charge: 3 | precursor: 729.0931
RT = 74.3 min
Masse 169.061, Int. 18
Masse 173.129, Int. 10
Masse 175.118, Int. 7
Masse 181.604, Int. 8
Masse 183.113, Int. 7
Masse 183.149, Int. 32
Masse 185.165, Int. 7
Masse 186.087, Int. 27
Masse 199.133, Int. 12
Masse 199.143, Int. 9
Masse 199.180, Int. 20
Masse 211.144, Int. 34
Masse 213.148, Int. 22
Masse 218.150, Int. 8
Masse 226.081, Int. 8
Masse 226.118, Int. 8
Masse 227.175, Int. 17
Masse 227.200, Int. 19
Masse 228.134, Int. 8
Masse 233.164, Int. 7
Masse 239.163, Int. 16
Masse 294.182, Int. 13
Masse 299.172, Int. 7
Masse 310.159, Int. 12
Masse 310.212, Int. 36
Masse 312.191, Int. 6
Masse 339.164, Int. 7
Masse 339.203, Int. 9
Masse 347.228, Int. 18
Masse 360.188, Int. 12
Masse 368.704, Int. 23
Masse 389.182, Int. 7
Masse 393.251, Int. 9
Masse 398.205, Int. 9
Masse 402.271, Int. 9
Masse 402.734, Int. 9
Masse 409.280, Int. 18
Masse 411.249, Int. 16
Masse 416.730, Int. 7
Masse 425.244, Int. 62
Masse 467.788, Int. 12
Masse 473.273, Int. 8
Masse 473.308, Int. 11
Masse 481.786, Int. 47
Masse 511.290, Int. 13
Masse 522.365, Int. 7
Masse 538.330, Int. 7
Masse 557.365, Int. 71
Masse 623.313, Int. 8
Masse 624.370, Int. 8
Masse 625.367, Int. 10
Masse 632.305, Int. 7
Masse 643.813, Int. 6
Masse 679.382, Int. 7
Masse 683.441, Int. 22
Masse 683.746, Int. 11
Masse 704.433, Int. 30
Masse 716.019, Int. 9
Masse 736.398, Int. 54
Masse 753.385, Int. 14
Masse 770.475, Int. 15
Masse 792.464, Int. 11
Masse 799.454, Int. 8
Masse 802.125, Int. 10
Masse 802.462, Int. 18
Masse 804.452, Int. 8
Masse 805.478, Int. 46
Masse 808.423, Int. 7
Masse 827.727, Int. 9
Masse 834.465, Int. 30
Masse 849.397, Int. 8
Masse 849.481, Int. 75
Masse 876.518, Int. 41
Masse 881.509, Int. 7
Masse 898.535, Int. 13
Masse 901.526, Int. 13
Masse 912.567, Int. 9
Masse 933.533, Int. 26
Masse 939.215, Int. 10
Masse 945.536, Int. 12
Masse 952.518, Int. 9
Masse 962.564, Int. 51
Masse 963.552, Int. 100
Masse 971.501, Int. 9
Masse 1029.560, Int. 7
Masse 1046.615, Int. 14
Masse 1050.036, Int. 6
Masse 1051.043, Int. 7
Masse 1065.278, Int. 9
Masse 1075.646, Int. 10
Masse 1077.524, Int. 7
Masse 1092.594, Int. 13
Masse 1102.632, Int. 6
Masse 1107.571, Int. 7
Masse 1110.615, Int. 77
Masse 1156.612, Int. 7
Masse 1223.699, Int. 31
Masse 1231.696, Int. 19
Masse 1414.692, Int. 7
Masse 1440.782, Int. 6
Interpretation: LPK[Carbamidomethyl]DPQILLFSATFPLTVK
Reliability: weak, 60%
Could also be: LPKD[Carbamidomethyl]PQILLFSATFPLTVK (very weak, 10%); [Carbamidomethyl]-LPKDPQILLFSATFPLTVK (very weak, 5%); another sequence or form (very weak, 25%)
Same sequence; the site is what is uncertain.
Neutral mass: 2184.257 Da
Fragment matches, assuming the first: 183.149 [a2], 199.180 [IL-CO internal], 211.144 [b2], 226.118 [PQ internal], 227.175 [IL internal], 294.182 [PLT-H2O internal], 312.191 [PLT internal], 339.203 [PQI internal], 347.228 [y3], 360.188 [b6-NH3++], 368.704 [b6++], 398.205 [PK[Carbamidomethyl]D internal], 416.730 [b7-NH3++], 425.244 [b7++], 473.273 [b8-NH3++], 481.786 [b8++], 511.290 [b4], 538.330 [b9++], 557.365 [y5], 623.313 [PK[Carbamidomethyl]DPQ internal], 704.433 [y6], 736.398 [b6], 805.478 [y7], 849.481 [b7], 876.518 [y8], 945.536 [b8-NH3], 962.564 [b8], 963.552 [y9], 1075.646 [b9], 1110.615 [y10], 1223.699 [y11]

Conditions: The specimen is from Drosophila melanogaster. Recorded for this sample: material: ovary; extract: streptavidin-enriched biotinylated peptides. Peptides were produced with trypsin as the protease. Instrument = Orbitrap Eclipse; fragmentation = HCD.